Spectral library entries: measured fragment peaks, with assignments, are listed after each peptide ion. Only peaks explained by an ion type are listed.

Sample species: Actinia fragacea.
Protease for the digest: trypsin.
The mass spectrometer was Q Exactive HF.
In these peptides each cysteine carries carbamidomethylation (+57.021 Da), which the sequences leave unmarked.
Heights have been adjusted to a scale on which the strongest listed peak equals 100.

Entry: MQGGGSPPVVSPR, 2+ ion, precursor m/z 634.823
1. 101.071(46) Imm-Q
2. 104.053(60) Imm-M
3. 175.118(7) y1
4. 243.079(15) b2-NH3
5. 260.105(30) b2
6. 272.171(6) y2
7. 294.179(10) int PPV
8. 317.126(5) b3
9. 359.203(12) y3
10. 376.225(24) y7^2
11. 458.269(6) y4
12. 560.295(11) y12-H2O^2
13. 654.389(14) y6
14. 751.441(53) y7
15. 838.474(8) y8
16. 895.494(10) y9
17. 952.515(15) y10
18. 1009.537(100) y11
19. 1120.567(7) y12-NH3
Reliability: confident

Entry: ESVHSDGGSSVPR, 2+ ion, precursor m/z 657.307
1. 110.071(67) Imm-H
2. 145.060(3) int GS
3. 175.118(7) y1
4. 199.070(7) b2-H2O
5. 217.081(8) b2
6. 225.097(10) int HS
7. 255.145(8) y2-NH3
8. 272.170(11) y2
9. 298.138(5) b3-H2O
10. 324.165(3) int SVH
11. 340.123(5) int HSD
12. 425.211(10) a4
13. 435.196(9) b4-H2O
14. 453.206(16) b4
15. 490.728(25) y10-H2O^2
16. 499.734(79) y10^2
17. 522.225(5) b5-H2O
18. 549.267(12) y11^2
19. 592.782(6) y12^2
20. 602.323(4) y6
21. 637.256(6) b6-H2O
22. 648.299(71) precursor-H2O^2
23. 659.343(36) y7
24. 774.369(35) y8
25. 861.401(100) y9
26. 998.459(28) y10
27. 1024.426(5) b11-H2O
Reliability: confident

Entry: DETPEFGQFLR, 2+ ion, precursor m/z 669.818
1. 101.071(10) Imm-Q
2. 102.055(5) Imm-E
3. 120.080(28) Imm-F
4. 171.112(9) int TP-CO
5. 175.118(14) y1
6. 186.086(30) int GQ
7. 199.107(23) int TP
8. 217.081(39) a2
9. 227.102(27) int PE
10. 245.076(64) b2
11. 288.201(4) y2
12. 310.138(5) int ETP-H2O
13. 328.149(4) int ETP
14. 333.154(18) int FGQ
15. 346.123(11) b3
16. 374.172(5) int PEF
17. 435.269(6) y3
18. 497.259(41) y8^2
19. 538.777(5) y9-H2O^2
20. 547.784(7) y9^2
21. 563.326(4) y4
22. 620.348(30) y5
23. 767.415(62) y6
24. 896.456(33) y7
25. 976.482(4) y8-NH3
26. 993.510(100) y8
27. 1094.554(6) y9
Reliability: confident